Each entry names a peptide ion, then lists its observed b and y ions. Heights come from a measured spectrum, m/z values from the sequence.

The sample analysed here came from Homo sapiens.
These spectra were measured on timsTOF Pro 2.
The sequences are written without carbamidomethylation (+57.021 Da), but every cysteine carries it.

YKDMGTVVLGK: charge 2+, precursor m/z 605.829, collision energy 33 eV
616.403 59 y6
673.424 62 y7
696.302 96 b6
795.371 50 b7
804.465 73 y8
894.439 74 b8
919.492 69 y9
1007.523 41 b9
1047.587 100 y10

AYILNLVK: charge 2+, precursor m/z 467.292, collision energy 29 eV
235.108 12 b2
348.192 9 b3
359.265 25 y3
473.308 41 y4
586.392 60 y5
688.403 12 b6
699.476 100 y6
862.540 8 y7

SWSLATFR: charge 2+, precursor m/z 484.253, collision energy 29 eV
274.119 18 b2
361.151 37 b3
423.235 30 y3
474.235 42 b4
494.272 29 y4
607.356 45 y5
694.388 100 y6
880.468 36 y7

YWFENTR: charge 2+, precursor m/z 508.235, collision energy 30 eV
350.150 34 b2
390.210 34 y3
497.218 25 b3
519.252 85 y4
666.321 100 y5
740.304 18 b5
852.400 21 y6

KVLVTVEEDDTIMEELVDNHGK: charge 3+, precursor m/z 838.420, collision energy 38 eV
440.323 40 b4
570.263 38 y5
615.317 35 b11(2+)
640.439 44 b6
669.331 39 y6
782.416 46 y7
801.900 80 b14(2+)
866.422 54 b15(2+)
898.524 38 b8
911.458 24 y8
986.944 99 y17(2+)
1040.501 34 y9
1087.002 30 y19(2+)
1143.544 48 y20(2+)
1171.541 41 y10
1184.073 4 b21(2+)
1193.078 100 y21(2+)
1342.710 17 b12

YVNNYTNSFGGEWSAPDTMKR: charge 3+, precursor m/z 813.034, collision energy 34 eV
377.182 48 b3
491.225 66 b4
535.302 33 y4
546.269 89 y9(2+)
639.301 100 y11(2+)
654.288 40 b5
741.346 32 y13(2+)
747.382 57 y6
755.336 48 b6
784.862 73 y14(2+)
841.883 60 y15(2+)
892.407 32 y16(2+)
905.451 57 y8
973.939 48 y17(2+)
1030.960 56 y18(2+)
1087.982 40 y19(2+)
1091.530 36 y9
1137.516 51 y20(2+)
1217.522 44 b11
1346.565 11 b12

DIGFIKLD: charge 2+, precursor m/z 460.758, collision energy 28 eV
229.118 30 b2
247.129 41 y2
286.140 51 b3
375.224 68 y3
433.208 35 b4
488.308 41 y4
546.292 24 b5
635.376 28 y5
674.387 48 b6
692.398 100 y6

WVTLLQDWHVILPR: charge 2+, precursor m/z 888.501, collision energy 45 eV
500.287 68 b4
597.408 100 y5
613.371 76 b5
734.467 40 y6
741.429 84 b6
856.456 84 b7
1163.632 57 y9
1276.716 28 y10
1391.747 50 b11
1490.848 76 y12

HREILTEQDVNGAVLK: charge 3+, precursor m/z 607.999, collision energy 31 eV
430.302 47 y4
440.238 93 b7(2+)
487.324 64 y5
504.267 68 b8(2+)
536.294 42 b4
561.781 66 b9(2+)
587.309 100 y11(2+)
601.367 82 y6
611.315 90 b10(2+)
649.378 61 b5
696.847 74 b12(2+)
700.435 67 y7
732.365 40 b13(2+)
750.426 69 b6
815.462 46 y8
879.468 42 b7
943.521 30 y9
1072.563 41 y10
1122.554 13 b9
1173.611 50 y11
1286.695 30 y12

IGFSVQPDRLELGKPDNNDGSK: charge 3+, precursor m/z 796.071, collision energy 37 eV
516.241 55 y10(2+)
634.279 41 y6
706.880 100 b13(2+)
749.306 54 y7
770.928 81 b14(2+)
846.359 64 y8
941.966 12 y17(2+)
974.454 54 y9
991.500 64 y18(2+)
1031.475 41 y10
1035.016 55 y19(2+)
1144.559 91 y11
1242.648 5 b11
1273.602 78 y12